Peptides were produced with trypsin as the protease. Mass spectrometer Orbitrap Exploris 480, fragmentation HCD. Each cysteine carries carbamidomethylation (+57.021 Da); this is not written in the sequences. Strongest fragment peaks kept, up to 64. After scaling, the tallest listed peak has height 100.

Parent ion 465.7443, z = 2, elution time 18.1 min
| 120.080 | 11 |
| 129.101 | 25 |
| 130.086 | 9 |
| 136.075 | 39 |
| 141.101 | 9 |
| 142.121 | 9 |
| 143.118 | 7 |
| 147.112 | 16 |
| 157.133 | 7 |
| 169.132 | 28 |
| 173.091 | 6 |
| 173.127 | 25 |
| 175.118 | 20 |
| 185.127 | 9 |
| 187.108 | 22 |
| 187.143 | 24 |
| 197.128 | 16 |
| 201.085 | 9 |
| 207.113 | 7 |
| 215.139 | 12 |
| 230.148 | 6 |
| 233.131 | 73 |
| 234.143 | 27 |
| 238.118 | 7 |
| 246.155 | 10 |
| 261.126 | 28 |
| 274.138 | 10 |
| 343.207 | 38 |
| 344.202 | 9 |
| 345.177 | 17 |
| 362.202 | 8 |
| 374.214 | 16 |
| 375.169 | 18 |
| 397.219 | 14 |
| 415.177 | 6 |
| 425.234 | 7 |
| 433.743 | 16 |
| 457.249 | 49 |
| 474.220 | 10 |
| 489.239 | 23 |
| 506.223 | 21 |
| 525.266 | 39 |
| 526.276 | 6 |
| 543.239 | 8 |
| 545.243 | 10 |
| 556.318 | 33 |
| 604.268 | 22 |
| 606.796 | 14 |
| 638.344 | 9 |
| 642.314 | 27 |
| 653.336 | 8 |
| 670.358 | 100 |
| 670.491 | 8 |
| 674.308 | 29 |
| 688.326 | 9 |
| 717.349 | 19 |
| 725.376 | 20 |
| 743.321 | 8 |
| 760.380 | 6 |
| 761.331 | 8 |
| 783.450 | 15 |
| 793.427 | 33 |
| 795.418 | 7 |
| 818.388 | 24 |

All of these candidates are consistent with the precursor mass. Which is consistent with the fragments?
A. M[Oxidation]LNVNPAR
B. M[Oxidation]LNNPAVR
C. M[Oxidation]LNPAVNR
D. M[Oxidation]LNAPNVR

Pick A, M[Oxidation]LNVNPAR. The b and y ion matches total 9 for A, 6 for B, 6 for C and 6 for D.

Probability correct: 99%
Matched peaks: 175.118 (y1), 246.155 (y2), 343.207 (y3), 457.249 (y4), 556.318 (y5), 670.358 (y6), 783.450 (y7), 261.126 (b2), 375.169 (b3), 653.336 (y6-NH3), 197.128 (b2-CH4SO), 233.131 (a2), 433.743 (precursor-CH4SO++)